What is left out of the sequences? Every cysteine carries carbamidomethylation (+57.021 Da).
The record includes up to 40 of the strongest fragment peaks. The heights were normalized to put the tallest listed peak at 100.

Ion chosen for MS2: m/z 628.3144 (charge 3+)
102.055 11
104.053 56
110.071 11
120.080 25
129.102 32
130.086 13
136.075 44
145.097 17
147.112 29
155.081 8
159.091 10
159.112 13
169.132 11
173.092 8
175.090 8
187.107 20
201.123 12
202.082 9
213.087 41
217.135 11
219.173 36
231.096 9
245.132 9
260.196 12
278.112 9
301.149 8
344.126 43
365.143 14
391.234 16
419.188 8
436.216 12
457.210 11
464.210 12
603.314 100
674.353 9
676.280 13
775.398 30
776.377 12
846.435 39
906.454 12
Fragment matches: 147.112 (y1) | 260.196 (y2) | 391.234 (y3) | 603.314 (y5) | 674.353 (y6) | 775.398 (y7) | 846.435 (y8) | 187.107 (b2) | 301.149 (b3) | 464.210 (b4) | 906.454 (b8) | 129.102 (y1-H2O) | 130.086 (y1-NH3) | 159.112 (a2) | 436.216 (a4) | 145.097 (internal AT-CO) | 155.081 (internal AT-H2O) | 173.092 (internal AT) | 201.123 (internal VT) | 202.082 (internal SN) | 213.087 (internal PD) | 217.135 (internal LM-CO) | 231.096 (internal TE) | 245.132 (internal LM) | 278.112 (internal NY) | 344.126 (internal PDM) | 365.143 (internal SNY) | 457.210 (internal PDML) | 102.055 (imm(E)) | 104.053 (imm(M)) | 136.075 (imm(Y))
Assignment: VSNYVTELMATAPDMLK
ID confidence: 99%
Cleavages seen: 11 of 16

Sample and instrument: Peptides were produced with trypsin as the protease. Instrument | Q Exactive. Fragment peaks have been charge-reduced to 1+ wherever their charge could be determined.